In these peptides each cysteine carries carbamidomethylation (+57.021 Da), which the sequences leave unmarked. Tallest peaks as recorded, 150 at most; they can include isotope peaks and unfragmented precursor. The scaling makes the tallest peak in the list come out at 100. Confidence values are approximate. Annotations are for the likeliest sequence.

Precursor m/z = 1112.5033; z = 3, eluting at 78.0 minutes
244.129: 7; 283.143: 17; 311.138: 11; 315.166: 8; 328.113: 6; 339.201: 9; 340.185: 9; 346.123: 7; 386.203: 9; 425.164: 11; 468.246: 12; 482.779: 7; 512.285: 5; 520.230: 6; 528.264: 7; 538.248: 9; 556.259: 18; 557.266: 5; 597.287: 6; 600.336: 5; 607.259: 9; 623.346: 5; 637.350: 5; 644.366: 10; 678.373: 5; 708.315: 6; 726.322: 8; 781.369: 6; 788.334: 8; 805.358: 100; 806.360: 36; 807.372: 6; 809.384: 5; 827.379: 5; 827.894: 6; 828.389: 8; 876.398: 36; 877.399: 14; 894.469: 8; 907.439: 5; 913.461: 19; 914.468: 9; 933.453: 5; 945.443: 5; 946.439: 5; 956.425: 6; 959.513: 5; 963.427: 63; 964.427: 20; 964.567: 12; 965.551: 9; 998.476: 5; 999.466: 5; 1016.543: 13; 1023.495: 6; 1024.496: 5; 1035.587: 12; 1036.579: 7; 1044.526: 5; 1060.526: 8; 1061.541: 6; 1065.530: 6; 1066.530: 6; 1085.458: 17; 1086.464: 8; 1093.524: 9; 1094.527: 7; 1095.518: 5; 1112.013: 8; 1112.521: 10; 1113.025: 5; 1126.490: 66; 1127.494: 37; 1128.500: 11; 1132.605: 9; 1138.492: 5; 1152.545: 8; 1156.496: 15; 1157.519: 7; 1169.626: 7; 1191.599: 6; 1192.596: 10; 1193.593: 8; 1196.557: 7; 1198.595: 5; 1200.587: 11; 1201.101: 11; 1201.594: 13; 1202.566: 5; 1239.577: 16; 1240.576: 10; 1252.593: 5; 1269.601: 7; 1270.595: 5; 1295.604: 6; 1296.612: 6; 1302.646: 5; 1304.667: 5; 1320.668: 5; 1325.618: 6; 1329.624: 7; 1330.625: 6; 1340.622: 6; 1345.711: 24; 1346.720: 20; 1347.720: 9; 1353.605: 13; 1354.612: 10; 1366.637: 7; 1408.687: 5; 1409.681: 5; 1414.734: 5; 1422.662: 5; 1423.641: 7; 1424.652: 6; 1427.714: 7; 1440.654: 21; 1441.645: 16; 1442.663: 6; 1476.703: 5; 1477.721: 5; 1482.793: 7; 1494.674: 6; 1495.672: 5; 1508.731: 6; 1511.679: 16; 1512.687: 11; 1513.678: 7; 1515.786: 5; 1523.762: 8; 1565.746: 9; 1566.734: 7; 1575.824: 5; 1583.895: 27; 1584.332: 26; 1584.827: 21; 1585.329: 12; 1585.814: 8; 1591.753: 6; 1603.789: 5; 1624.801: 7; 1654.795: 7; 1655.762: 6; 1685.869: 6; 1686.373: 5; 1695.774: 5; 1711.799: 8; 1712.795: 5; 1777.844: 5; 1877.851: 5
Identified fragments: 520.230 y4+, 607.259 y5+, 708.315 y6+, 805.358 y7+, 876.398 y8+, 963.427 y9+, 1126.490 y10+, 1239.577 y11+, 1353.605 y12+, 1440.654 y13+, 346.123 b3+, 556.259 b5+, 781.369 b7+, 894.469 b8+, 1023.495 b9+, 1152.545 b10+, 1511.679 b13+, 788.334 y7-NH3+, 1423.641 y13-NH3+, 328.113 b3-H2O+, 425.164 b4-H2O+, 538.248 b5-H2O+, 1877.851 b17-H2O+, 528.264 a5+, 315.166 internal SNL, 339.201 internal LPQ, 340.185 internal EPL, 386.203 internal LASN, 468.246 internal PQLE, 597.287 internal PQLEE, 557.266 b5+ isotope, 806.360 y7+ isotope, 877.399 y8+ isotope, 964.427 y9+ isotope, 1024.496 b9+ isotope, 1127.494 y10+ isotope, 1128.500 y10+ 2nd isotope, 1240.576 y11+ isotope, 1354.612 y12+ isotope, 1424.652 y13-NH3+ isotope, 1441.645 y13+ isotope, 1512.687 b13+ isotope, 1513.678 b13+ 2nd isotope
Call: ESEPLPQLEEETEEALASNLYSAPTSCQGR (confidence 0.90)
Mass error: -8.0 ppm; Share of listed intensity explained: 45%; Bond coverage: 17 of 29; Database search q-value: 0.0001; Taxon: Homo sapiens; Neutral mass: 3334.488 Da

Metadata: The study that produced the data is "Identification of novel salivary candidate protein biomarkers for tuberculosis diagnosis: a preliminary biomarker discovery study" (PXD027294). Sample origin: Homo sapiens. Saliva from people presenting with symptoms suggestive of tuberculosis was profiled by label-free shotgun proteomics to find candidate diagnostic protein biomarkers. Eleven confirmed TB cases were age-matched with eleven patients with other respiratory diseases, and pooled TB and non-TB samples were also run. Conditions of this sample: material: saliva. Cleaved with trypsin. Acquired on Q Exactive with HCD.